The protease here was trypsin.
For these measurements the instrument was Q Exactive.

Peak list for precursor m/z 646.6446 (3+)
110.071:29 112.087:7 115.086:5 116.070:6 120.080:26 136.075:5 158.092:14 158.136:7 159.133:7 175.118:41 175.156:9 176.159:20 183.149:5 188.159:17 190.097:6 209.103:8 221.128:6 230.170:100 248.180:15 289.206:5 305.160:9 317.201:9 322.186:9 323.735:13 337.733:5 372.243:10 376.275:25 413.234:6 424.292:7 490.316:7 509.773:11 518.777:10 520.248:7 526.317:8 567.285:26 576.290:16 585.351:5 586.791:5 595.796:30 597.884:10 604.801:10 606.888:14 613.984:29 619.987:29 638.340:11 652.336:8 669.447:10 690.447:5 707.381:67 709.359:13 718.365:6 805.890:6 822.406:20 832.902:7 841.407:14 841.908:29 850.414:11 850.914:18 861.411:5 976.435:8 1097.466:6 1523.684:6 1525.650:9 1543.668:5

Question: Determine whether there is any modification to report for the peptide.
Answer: Yes. Present: a TMT 6/10/11-plex tag on the N-terminus, a TMT 6/10/11-plex tag on K2, phosphorylation on S3 and carbamidomethylation on C4.

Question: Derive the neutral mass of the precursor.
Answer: Result 1936.912 Da; calc: (m/z − 1.00728) × 3.

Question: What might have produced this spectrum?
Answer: (tmt)-SK(tmt)S(ph)C(cam)DDGLNTFR
How sure: confident

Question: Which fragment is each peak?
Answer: y1 +R 175.118; y2 +F 322.186; y6 707.381; y7 +D 822.406; y9 +C(cam)D 1097.466; b1 +(tmt)-S 317.201; b2^2+ +K(tmt) 337.733; y1-17 158.092; y2-17 305.160; y4-17 520.248; b3-98^2+ 372.243; b5-98^2+ 509.773; b6-98^2+ 567.285; b7-98^2+ 595.796; b8-98^2+ 652.336; b9-98^2+ 709.359; a1 289.206; precursor-98^3+ 613.984; immonium R-17 112.087; immonium F 120.080; whole tag 230.170